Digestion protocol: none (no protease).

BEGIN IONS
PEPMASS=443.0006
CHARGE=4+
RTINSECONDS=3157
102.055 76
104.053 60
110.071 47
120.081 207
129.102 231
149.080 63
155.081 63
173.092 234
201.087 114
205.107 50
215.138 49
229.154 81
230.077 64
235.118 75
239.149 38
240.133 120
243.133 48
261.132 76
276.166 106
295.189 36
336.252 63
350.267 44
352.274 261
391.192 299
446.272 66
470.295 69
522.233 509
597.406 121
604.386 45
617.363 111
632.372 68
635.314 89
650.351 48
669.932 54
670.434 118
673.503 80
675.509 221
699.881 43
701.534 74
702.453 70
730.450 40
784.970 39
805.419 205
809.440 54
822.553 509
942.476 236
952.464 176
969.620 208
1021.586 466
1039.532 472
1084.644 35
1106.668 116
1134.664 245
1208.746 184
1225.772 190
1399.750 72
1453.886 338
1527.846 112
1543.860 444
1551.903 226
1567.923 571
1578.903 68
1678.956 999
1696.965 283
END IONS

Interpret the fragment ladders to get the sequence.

The 4+ precursor at m/z 443.0006 corresponds to a neutral mass of 1767.973 Da.

y ions: C-terminus first, starting mass water plus a proton (19.018):
y2 276.166: +257.148 = a gap that could be E + K, or R + T
y3 391.192: +115.026 = D
y4 522.233: +131.041 = M
y5 635.314: +113.081 = L/I
y7 805.419: +170.105 = a gap that could be A + V, or G + L/I
y8 942.476: +137.057 = H
y9 1039.532: +97.056 = P
Step from the final y ion to the whole peptide (MH+): 729.45 = residues not identified by this step

The b series goes from the N-terminus, and its starting value is a proton (1.007):
b2 243.133: +242.126 = a gap that could be E + L/I, or K + N
b4 470.295: +227.162 = a gap that could be K + V
b5 617.363: +147.068 = F
b6 730.450: +113.087 = L/I
b 1021.586: +291.136 = a gap that could be Q + Y
b 1134.664: +113.078 = L/I

From b 1021.586, y 805.419 and the neutral mass: 57.02 = G

Sequence with mass gaps: <242.126><227.162>FLPHGLLMD<257.148>. Leu and Ile weigh the same, so both are written L.

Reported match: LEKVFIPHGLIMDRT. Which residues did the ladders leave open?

242.126 = LE (calculated 242.127)
227.162 = KV (calculated 227.163)
257.148 = RT (calculated 257.149)
Total: 1767.971 Da calculated, 1767.973 Da from the precursor.

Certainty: 0.99
Fragment ions: 102.055: y1-H2O; 104.053: imm. M; 110.071: imm. H; 120.081: imm. F; 215.138: a2; 243.133: b2; 276.166: y2; 391.192: y3; 470.295: b4; 522.233: y4; 617.363: b5; 635.314: y5; 650.351: y11++; 699.881: y12++; 702.453: a6; 730.450: b6; 805.419: y7; 942.476: y8; 1021.586: b9; 1039.532: y9; 1106.668: a10; 1134.664: b10